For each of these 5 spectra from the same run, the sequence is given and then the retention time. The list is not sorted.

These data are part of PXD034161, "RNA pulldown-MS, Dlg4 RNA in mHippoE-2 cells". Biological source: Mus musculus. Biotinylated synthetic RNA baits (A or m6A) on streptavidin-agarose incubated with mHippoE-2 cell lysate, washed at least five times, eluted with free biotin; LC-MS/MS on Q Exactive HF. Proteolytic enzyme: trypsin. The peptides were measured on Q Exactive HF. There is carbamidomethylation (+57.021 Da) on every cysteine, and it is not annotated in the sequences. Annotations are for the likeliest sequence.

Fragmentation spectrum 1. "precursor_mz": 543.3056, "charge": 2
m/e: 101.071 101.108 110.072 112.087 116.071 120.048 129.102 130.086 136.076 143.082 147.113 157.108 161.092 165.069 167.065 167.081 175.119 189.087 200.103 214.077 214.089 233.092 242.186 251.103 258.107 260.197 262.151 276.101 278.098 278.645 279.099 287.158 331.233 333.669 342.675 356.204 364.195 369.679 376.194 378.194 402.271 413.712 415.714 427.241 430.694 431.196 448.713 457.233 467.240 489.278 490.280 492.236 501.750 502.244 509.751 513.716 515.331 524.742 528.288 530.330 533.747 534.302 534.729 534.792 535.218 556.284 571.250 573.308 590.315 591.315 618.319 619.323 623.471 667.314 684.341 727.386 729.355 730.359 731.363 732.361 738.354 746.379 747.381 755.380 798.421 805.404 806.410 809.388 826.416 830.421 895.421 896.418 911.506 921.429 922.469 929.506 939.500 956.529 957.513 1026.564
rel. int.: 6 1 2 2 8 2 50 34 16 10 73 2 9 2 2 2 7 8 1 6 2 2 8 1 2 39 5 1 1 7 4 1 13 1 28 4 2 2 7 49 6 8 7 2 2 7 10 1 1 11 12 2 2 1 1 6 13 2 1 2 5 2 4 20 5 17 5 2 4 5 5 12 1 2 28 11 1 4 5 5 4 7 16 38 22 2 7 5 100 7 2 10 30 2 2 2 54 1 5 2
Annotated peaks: 826.416 [b8], 147.113 [y1], 939.500 [b9], 129.102 [y1-H2O], 378.194 [b7++], 260.197 [y2], 755.380 [b7], 130.086 [y1-NH3], 911.506 [a9], 684.341 [b6], 342.675 [b6++], 798.421 [a8], 534.792 [parent-NH3++], 556.284 [b5], 331.233 [y3], 727.386 [a7], 143.082 [int(AA)], 413.712 [b8++], 242.186 [y2-H2O], 278.645 [b5++], 402.271 [y4], 101.071 [immonium Q], 809.388 [b8-NH3], 356.204 [b3], 738.354 [b7-NH3], 929.506 [y9], 427.241 [b4], 922.469 [b9-NH3], 530.330 [y5], 112.087 [immonium R-NH3], 667.314 [b6-NH3], 258.107 [int(EQ)], 534.302 [parent-H2O++], 369.679 [b7-NH3++], 101.108 [immonium K], 200.103 [int(AQ)], 528.288 [a5], 333.669 [b6-H2O++]
Sequence: RAQAEQAALK (99%)
Recorded at 24.4 min

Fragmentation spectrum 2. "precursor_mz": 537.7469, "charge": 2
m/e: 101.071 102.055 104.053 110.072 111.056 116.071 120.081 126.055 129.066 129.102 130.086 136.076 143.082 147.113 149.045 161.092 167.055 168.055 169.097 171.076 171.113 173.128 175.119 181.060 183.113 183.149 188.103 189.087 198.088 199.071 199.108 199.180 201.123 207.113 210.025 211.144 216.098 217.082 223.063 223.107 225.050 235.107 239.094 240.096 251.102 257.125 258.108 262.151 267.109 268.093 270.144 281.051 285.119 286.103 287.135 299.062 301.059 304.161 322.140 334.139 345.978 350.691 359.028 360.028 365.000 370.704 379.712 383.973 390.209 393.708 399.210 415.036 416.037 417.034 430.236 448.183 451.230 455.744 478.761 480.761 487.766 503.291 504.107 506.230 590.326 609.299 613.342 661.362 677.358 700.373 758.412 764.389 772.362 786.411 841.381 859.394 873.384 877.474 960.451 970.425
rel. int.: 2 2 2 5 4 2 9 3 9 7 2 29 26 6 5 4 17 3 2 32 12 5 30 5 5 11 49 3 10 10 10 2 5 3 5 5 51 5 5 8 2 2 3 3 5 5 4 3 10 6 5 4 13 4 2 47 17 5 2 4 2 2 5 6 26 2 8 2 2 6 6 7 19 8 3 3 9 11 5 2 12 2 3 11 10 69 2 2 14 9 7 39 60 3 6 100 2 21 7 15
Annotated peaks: 859.394 [y7], 609.299 [y5], 772.362 [y6], 216.098 [b2], 188.103 [a2], 171.076 [int(TS-H2O)], 175.119 [y1], 136.076 [immonium Y], 285.119 [b3-H2O], 199.071 [b2-NH3], 198.088 [b2-H2O], 451.230 [y3], 120.081 [immonium F], 223.107 [int(SY-CO)], 960.451 [y8], 841.381 [y7-H2O], 251.102 [int(SY)], 304.161 [y2], 161.092 [int(TS-CO)], 286.103 [b3-NH3], 189.087 [int(TS)], 207.113 [int(YA-CO)], 448.183 [b4-H2O], 287.135 [y2-NH3], 322.140 [int(SYA)], 102.055 [immonium E], 235.107 [int(YA)]
Sequence: NTSYASFER (99%)
Likely interfering peptide: TPLSSSLSQR/2 at m/z 538.29, with 199.108 [b2], 390.209 [y3], 503.291 [y4], 590.326 [y5], 677.358 [y6], 764.389 [y7], 877.474 [y8]
Recorded at 37.2 min

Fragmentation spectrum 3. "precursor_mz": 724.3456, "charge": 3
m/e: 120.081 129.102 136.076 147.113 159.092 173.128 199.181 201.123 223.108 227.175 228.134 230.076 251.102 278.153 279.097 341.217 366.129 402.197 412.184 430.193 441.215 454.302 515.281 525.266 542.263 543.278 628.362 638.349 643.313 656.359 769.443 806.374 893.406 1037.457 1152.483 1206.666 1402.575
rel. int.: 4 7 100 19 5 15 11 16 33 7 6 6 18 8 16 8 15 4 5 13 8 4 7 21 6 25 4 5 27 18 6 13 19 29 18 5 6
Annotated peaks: 136.076 [immonium Y], 223.108 [int(SY-CO)], 1037.457 [y9], 643.313 [y5], 543.278 [b6], 525.266 [b6-H2O], 147.113 [y1], 893.406 [y7], 1152.483 [y10], 251.102 [int(SY)], 656.359 [b7], 279.097 [int(YD)], 201.123 [b2], 173.128 [a2], 366.129 [int(SYD)], 806.374 [y6], 430.193 [b5], 199.181 [int(LL-CO)], 278.153 [y2], 341.217 [int(GGLL)], 441.215 [y3], 515.281 [a6], 129.102 [y1-H2O], 227.175 [int(LL)], 542.263 [y4], 769.443 [b8], 228.134 [int(GGL)], 230.076 [int(DGG)], 1402.575 [y12], 412.184 [b5-H2O], 638.349 [b7-H2O], 402.197 [a5], 628.362 [a7]
Sequence: LSDGGLLLSYDGSSYTTYMK (99%)
Recorded at 78.0 min

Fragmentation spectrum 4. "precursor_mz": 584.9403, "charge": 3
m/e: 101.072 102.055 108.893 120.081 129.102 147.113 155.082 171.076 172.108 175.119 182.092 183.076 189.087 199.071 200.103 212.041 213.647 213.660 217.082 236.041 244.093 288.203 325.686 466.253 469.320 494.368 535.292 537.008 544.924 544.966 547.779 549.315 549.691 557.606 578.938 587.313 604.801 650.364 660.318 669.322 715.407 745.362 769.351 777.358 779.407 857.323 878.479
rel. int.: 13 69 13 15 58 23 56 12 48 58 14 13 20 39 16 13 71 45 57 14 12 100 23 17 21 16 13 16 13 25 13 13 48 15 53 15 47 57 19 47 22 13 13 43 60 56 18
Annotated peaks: 102.055 [immonium E], 779.407 [y6], 129.102 [y1-H2O], 650.364 [y5], 857.323 [b8-H2O], 578.938 [parent-H2O+++], 172.108 [a2], 669.322 [y11++], 604.801 [y10++], 777.358 [y13++], 147.113 [y1], 325.686 [y5++], 715.407 [y6-CH4SO], 660.318 [y11-H2O++], 878.479 [y7], 200.103 [b2], 182.092 [b2-H2O], 101.072 [a1], 745.362 [y13-CH4SO++], 549.315 [y4], 547.779 [y9++], 183.076 [b2-NH3]
Sequence: QASEENTDVETVM[Oxidation]RK (99%)
Recorded at 28.9 min

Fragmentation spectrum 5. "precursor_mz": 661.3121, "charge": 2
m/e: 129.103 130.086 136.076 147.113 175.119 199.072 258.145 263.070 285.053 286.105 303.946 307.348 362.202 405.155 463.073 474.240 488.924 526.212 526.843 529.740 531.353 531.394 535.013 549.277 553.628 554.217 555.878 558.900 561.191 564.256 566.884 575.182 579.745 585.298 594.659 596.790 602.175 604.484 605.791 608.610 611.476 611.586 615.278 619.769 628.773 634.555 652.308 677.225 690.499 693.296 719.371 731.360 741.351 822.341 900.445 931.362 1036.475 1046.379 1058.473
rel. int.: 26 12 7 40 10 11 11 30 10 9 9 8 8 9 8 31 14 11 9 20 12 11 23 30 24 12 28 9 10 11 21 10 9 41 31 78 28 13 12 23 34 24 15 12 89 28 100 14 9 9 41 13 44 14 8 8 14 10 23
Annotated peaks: 652.308 [parent-H2O++], 596.790 [y10++], 1036.475 [y9], 822.341 [y7], 564.256 [y5], 175.119 [y1], 693.296 [y6], 405.155 [y3-NH3], 900.445 [b8]
Sequence: ERTIEEAACSR (99%)
Recorded at 28.7 min